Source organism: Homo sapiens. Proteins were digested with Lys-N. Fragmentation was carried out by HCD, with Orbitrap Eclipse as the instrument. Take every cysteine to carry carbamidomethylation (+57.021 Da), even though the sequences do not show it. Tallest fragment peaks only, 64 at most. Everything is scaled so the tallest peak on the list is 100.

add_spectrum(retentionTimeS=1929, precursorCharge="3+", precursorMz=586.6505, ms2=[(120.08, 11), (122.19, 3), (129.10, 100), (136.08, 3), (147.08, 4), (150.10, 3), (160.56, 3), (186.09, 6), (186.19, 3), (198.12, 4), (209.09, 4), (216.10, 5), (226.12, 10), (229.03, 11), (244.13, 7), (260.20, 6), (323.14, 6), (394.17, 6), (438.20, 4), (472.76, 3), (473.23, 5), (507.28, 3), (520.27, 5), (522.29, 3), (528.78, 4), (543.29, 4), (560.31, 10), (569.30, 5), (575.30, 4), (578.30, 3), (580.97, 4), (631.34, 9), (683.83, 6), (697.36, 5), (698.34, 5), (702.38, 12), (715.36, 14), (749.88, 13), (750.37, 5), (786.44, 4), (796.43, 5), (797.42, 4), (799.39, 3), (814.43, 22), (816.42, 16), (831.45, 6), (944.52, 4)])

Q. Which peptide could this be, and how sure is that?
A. KSQELEVKNAAANDKL [almost certain, 99%]

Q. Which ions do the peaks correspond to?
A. internal NA 186.09 | b2-H2O 198.12 | internal SQ 216.10 | internal DK 244.13 | y2 260.20 | y9++ 472.76 | b4 473.23 | b9-NH3++ 520.27 | y10++ 522.29 | b9++ 528.78 | y5 560.31 | b5-NH3 569.30 | y11-NH3++ 578.30 | p-NH3+++ 580.97 | y6 631.34 | b6-H2O 697.36 | b6-NH3 698.34 | y7 702.38 | b6 715.36 | b14++ 749.88 | a7 786.44 | b7-H2O 796.43 | b7-NH3 797.42 | y8-NH3 799.39 | b7 814.43 | y8 816.42 | y9 944.52

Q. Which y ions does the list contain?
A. y2, y5, y6, y7, y8, y9 and y10.

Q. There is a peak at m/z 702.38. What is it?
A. The ion at m/z 702.38 is y7, corresponding to the last 7 residues (AAANDKL), charge 1+.